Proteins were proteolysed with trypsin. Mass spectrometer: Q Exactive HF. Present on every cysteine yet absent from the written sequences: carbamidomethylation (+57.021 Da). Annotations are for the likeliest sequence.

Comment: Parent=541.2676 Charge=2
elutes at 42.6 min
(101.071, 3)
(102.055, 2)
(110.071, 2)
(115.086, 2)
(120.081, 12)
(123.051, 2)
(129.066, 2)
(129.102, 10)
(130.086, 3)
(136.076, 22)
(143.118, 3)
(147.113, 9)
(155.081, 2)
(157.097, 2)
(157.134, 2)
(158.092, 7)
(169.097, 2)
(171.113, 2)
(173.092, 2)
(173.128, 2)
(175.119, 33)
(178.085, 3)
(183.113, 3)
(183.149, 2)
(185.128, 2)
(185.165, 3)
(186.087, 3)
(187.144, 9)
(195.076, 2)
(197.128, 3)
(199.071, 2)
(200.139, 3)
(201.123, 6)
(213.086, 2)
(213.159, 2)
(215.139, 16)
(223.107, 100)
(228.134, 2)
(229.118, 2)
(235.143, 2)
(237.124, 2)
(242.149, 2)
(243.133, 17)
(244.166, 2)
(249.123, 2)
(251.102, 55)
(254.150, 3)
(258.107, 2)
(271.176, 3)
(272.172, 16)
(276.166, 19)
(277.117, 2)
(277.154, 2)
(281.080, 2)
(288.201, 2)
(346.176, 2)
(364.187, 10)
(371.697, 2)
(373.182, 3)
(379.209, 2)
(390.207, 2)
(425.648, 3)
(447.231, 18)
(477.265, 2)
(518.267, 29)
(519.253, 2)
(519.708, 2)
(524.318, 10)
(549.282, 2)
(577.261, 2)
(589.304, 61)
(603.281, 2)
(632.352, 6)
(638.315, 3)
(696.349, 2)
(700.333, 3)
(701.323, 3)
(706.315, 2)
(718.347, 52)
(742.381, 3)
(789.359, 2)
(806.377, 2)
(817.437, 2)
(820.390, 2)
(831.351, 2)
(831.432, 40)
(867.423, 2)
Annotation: 175.12 is y1 +R, 276.17 is y2 +T, 390.21 is y3 +N, 447.23 is y4 +G, 518.27 is y5 +A, 589.30 is y6 +A, 718.35 is y7 +Q[+0.9840], 831.43 is y8 +L, 251.10 is b2 +SY, 364.19 is b3 +L, 158.09 is y1-17, 373.18 is y3-17, 700.33 is y7-18, 701.32 is y7-17, 346.18 is b3-18, 223.11 is a2, 101.07 is int(AG-28), 129.07 is int(AG), 215.14 is int(LQ[+0.9840]-28), 243.13 is int(LQ[+0.9840]), 277.15 is int(YL), 136.08 is immonium Y
Leading candidate: SYLQ[+0.9840]AAGNTR
Probability: 99%
Competing matches: none in contention
Formula: C45H72N14O17; Calculated mass: 1080.5200 Da; Bonds covered: 8 of 9; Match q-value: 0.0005; Protein: Inactive pancreatic lipase-related protein 1 (Pnliprp1, A0A2B4SNE4); Location: 169-178; Protein's organism: Stylophora pistillata; Precursor neutral mass: 1080.521 Da